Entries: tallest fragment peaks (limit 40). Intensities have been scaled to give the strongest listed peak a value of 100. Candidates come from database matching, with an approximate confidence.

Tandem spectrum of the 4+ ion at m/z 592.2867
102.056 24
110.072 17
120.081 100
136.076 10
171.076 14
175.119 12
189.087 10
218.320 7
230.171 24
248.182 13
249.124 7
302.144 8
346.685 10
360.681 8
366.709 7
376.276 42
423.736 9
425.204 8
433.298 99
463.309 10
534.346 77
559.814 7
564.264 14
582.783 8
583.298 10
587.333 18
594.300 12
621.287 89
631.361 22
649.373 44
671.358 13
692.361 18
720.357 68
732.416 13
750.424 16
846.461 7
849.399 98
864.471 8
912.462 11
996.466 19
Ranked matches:
- [+229.1629]-SC[+57.0215]SGVEFSTSGSSNTDTGK[+229.1629] (prob. 99%)
Calculated mass: 2365.1109 Da
Share of listed intensity explained: 80%
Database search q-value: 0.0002
Precursor neutral mass: 2365.118 Da
Ion assignments: 120.081 is Imm-F | 433.298 is y2 | 849.399 is b6 | 621.287 is b4 | 534.346 is y3 | 720.357 is b5 | 649.373 is y4 | 376.276 is y1 | 102.056 is Imm-E | 230.171 is whole tag | 631.361 is y4-18 | 996.466 is b7 | 692.361 is a5 | 750.424 is y5 | 564.264 is b3 | 171.076 is internal ST-18 | 732.416 is y5-18 | 189.087 is internal ST | 864.471 is y6 | 366.709 is y5-18^2 | 846.461 is y6-18

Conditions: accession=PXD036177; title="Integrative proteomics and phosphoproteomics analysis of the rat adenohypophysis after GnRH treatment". Origin (species): Rattus norvegicus. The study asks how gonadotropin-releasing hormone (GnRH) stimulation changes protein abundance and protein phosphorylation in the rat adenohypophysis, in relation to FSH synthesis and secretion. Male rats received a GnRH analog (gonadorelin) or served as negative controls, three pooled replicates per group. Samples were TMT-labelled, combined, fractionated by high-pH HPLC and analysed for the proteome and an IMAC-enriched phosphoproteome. Conditions of this sample: material: adenohypophysis; multiplexed conditions: negative control and GnRH (gonadorelin) treated. Proteolytic enzyme: trypsin. Instrument: Q Exactive HF, HCD.